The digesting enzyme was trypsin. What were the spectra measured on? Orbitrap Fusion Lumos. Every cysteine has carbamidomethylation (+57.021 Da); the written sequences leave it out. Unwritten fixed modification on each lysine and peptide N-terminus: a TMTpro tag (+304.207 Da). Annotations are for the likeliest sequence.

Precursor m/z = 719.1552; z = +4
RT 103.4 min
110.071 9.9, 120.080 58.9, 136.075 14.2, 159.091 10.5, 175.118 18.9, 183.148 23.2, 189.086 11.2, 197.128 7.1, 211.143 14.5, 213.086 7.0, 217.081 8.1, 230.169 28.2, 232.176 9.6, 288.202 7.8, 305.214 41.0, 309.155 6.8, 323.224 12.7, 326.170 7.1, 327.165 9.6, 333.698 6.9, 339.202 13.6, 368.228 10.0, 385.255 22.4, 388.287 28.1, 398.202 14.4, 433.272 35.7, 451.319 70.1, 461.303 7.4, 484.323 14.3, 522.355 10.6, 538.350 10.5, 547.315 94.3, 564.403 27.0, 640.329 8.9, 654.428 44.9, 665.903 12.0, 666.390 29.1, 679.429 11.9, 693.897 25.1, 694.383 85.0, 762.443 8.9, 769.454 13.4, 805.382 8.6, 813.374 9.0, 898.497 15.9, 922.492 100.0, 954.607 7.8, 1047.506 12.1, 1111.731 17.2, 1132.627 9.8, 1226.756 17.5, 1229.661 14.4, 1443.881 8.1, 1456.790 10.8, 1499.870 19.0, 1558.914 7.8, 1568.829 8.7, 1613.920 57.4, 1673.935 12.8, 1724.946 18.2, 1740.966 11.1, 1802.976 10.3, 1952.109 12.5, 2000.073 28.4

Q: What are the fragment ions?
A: 451.319 (y1) | 564.403 (y2) | 679.429 (y3) | 1111.731 (y4) | 1226.756 (y5) | 693.897 (y6^2) | 1499.870 (y7) | 1613.920 (y8) | 1952.109 (y11) | 433.272 (b1) | 547.315 (b2) | 694.383 (b3) | 922.492 (b5) | 1132.627 (b7) | 1724.946 (y9-NH3) | 666.390 (a3) | 183.148 (internal-PL-CO) | 211.143 (internal-PL) | 213.086 (internal-DP) | 326.170 (internal-IDP) | 339.202 (internal-PLQ) | 120.080 (immonium F) | 305.214 (tag ion)

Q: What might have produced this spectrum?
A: QNFIDPLQNLCDKDLK
Probability: 99%
Competing matches: none in contention

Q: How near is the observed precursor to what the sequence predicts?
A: A theoretical m/z of 719.1557 puts the error at -0.7 ppm.

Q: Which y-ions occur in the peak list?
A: y1, y2, y3, y4, y5, y6, y7, y8 and y11.